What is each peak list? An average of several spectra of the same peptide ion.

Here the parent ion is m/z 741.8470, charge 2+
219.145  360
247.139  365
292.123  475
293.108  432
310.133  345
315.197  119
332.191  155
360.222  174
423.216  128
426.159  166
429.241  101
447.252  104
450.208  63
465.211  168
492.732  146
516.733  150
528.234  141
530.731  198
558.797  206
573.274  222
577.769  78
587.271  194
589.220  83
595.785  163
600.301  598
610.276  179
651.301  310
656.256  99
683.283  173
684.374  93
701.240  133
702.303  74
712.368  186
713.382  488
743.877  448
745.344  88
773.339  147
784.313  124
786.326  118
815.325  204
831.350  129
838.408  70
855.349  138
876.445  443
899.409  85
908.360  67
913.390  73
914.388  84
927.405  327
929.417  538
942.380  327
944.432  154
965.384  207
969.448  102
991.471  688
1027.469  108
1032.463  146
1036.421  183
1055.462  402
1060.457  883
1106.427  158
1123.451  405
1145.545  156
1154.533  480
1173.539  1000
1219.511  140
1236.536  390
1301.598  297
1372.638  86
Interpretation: FVLSAGHGC(cam)MLQY
Reliability: almost certain
Modifications: carbamidomethylation on C9; Molecular formula: C66H99N17O18S2; Bonds covered: 10 of 12; Protein's organism: Zea mays
Fragment assignments: 1173.54: b11, 1060.46: b10, 929.42: b9, 292.12: y2-H2O, 293.11: y2-NH3, 1123.45: y10, 1236.54: y11, 247.14: b2, 219.15: a2, 310.13: y2, 651.30: b12++, 1301.60: b12, 965.38: y8, 530.73: b10++, 587.27: b11++, 712.37: b7, 1036.42: y9, 360.22: b3, 465.21: b9++, 1106.43: y10-NH3, 1145.55: a11, 1032.46: a10, 1219.51: y11-NH3, 423.22: y3, 447.25: b4, 429.24: b4-H2O, 684.37: a7, 908.36: y7

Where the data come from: Species: Zea mays. The fragments were produced by CID.